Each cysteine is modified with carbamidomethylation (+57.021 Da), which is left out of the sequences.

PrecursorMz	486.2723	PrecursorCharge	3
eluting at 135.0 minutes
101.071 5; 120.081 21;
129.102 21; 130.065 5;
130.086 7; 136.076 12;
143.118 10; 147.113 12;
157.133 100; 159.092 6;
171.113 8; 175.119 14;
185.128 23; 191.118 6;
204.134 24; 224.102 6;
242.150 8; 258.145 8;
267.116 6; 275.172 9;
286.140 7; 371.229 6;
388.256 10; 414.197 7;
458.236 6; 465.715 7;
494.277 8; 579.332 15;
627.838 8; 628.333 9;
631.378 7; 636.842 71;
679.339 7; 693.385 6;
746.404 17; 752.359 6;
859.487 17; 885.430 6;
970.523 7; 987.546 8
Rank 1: ALN[Deamidated]GIQLDKDLAGK [firm, 99%]
Chemical formula: C63H109N17O22; Theoretical neutral mass: 1455.7933 Da; Precursor mass error: +1.2 ppm; Cleavages seen: 11 of 13; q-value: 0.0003; Precursor neutral mass: 1455.795 Da
Assigned peaks: 157.133 = a2, 636.842 = y12++, 204.134 = y2, 185.128 = b2, 129.102 = y1-H2O, 859.487 = y8, 746.404 = y7, 579.332 = y11++, 147.113 = y1, 388.256 = y4, 143.118 = GI-CO internal, 628.333 = y12-NH3++, 275.172 = y3, 171.113 = GI internal, 987.546 = y9, 627.838 = y12-H2O++, 242.150 = IQ internal, 258.145 = y3-NH3, 494.277 = y9++, 130.086 = y1-NH3, 631.378 = y6, 414.197 = N[Deamidated]GIQ internal, 286.140 = LN[Deamidated]G internal, 970.523 = y9-NH3, 371.229 = y4-NH3, 693.385 = y13++, 101.071 = Imm-Q

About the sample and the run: Recorded for this sample: organism: Synechococcus; treatment: cyanophage infection. Digested with trypsin. Instrument and fragmentation method: Q Exactive, HCD.